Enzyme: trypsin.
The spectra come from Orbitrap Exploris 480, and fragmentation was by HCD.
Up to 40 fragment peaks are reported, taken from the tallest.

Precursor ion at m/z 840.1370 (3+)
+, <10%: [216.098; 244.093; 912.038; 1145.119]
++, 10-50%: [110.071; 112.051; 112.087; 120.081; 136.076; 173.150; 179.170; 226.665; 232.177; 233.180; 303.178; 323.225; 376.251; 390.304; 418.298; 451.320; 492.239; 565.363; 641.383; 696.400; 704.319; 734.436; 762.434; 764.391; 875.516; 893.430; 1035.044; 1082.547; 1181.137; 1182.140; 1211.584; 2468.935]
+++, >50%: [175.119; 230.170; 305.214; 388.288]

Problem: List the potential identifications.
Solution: (+304.21)-LTNELK(+304.21)EEQEMNK(+304.21)
Match probability: 99%

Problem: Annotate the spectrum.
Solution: tag ion 305.214, a1 390.304, b1 418.298, y1 451.320, y2 565.363, y3 696.400, a4 734.436, b4 762.434, b5 875.516, y6 1082.547, y7 1211.584

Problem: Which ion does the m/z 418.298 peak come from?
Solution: You are looking at b1 at m/z 418.298, which corresponds to the first residue (L), charge 1+.

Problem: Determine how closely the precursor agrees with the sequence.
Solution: -1.5 ppm, based on a calculated m/z of 840.1383.